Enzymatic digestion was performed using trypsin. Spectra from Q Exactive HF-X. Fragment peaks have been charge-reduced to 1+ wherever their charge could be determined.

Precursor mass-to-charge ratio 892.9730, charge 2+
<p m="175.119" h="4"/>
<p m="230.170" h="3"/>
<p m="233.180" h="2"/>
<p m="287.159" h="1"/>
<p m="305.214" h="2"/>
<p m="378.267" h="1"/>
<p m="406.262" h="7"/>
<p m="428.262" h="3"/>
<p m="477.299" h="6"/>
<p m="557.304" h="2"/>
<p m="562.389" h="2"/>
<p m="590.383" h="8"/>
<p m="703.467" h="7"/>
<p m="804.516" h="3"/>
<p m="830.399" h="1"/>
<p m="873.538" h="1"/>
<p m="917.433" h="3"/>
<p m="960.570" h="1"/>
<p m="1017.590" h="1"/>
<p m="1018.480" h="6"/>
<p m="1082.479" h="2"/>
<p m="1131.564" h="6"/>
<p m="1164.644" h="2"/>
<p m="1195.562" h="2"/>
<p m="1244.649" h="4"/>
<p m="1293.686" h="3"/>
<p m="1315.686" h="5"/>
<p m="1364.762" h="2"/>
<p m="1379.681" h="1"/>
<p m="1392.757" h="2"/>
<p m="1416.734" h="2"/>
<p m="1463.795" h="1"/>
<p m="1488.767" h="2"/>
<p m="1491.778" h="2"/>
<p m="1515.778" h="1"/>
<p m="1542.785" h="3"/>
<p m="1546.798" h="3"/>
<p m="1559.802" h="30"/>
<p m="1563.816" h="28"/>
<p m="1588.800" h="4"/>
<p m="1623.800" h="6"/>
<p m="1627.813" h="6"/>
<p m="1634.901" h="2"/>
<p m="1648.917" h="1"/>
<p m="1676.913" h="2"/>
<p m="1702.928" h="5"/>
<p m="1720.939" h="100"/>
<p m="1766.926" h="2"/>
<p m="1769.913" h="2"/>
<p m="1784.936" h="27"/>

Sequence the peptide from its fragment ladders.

Precursor at m/z 892.9730 and 2+, hence neutral mass 1783.931 Da.

y series (read from the C-terminus; start 19.018, water plus a proton):
y1 175.119: +156.101 = R
y(n) 1082.479: +907.360 = a gap, not read here
y(n) 1195.562: +113.083 = L/I
y(n) 1379.681: +184.119 = perhaps A + L/I (order unknown)
The gap from the last y ion to the whole peptide (MH+) is 405.26, which corresponds to T with the terminal +304.21

In the b series, reading runs from the N-terminus and begins at a proton (1.007):
b1 406.262: +405.255 = T with the terminal +304.21
b2 477.299: +71.037 = A
b3 590.383: +113.084 = L/I
b4 703.467: +113.084 = L/I
b5 804.516: +101.049 = T
b(n) 1164.644: +360.128 = a gap, not read here
b(n) 1293.686: +129.042 = E
b(n) 1392.757: +99.071 = V
b(n) 1463.795: +71.038 = A
(MH+ - H2O) less the final b ion: 303.13 = perhaps M(+15.99) + R (order unknown)

Between the cleavages of b 1463.795 and y 175.119, by the precursor mass: 147.03 = M(+15.99)

That gives (tmtpro)-TALLT[gap 360.128]EVAM(ox)R; these steps do not settle the rest. Read L as L or I.

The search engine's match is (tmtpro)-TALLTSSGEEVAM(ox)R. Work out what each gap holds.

The gap of 360.128 is SSGE, calculated 360.128.
Whole peptide: calculated 1783.931 Da, measured 1783.931.

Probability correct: 99%
Peak identities: 1784.936 is parent, 590.383 is b3, 406.262 is b1, 703.467 is b4, 477.299 is b2, 1018.480 is y10-CH4SO, 1131.564 is y11-CH4SO, 1315.686 is y13-CH4SO, 175.119 is y1, 1244.649 is y12-CH4SO, 1293.686 is b10, 917.433 is y9-CH4SO, 804.516 is b5, 428.262 is y4-CH4SO, 557.304 is y5-CH4SO, 305.214 is whole tag, 1164.644 is b9, 1082.479 is y10, 1195.562 is y11, 1392.757 is b11, 1364.762 is a11, 562.389 is a3, 1463.795 is b12, 873.538 is b6-H2O, 830.399 is y8-CH4SO, 960.570 is b7-H2O, 378.267 is a1, 1379.681 is y13, 1017.590 is b8-H2O